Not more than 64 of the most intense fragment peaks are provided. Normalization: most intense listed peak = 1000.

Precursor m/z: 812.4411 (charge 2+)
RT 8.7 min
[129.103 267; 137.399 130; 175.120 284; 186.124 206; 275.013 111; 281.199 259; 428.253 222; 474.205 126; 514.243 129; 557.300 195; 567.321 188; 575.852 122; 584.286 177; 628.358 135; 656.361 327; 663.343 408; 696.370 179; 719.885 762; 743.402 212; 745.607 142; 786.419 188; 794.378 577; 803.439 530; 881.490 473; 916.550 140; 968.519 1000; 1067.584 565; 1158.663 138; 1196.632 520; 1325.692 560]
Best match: GKLEEVSGKETYKR
Conf.: confident, 99%
Modified residues: none
Formula: C70H118N20O24
Intensity explained: 74%
Bond coverage: 9 of 13
Protein match: DNA polymerase, beta-like region (MMP1230, Q6LXW6)
Residues: 321-334
Peak identities:
y1	175.120
y4	567.321
y5	696.370
y7	881.490
y8	968.519
y9	1067.584
y10	1196.632
y11	1325.692
y11++	663.343
y12++	719.885
b2	186.124
b4	428.253
b5	557.300
b6	656.361
b7	743.402
b3-H2O	281.199
precursor-H2O++	803.439

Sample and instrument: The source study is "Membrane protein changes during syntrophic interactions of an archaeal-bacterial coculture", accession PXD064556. The study's record names Nitratidesulfovibrio vulgaris str. Hildenborough and Methanococcus maripaludis S2. Sample conditions: treatment: monoculture; material: whole cells; medium: CCMA medium, anaerobic, 37 °C; time: stationary phase. The digest was prepared with trypsin. The measurements used Orbitrap Exploris 480 as the mass spectrometer and HCD for fragmentation.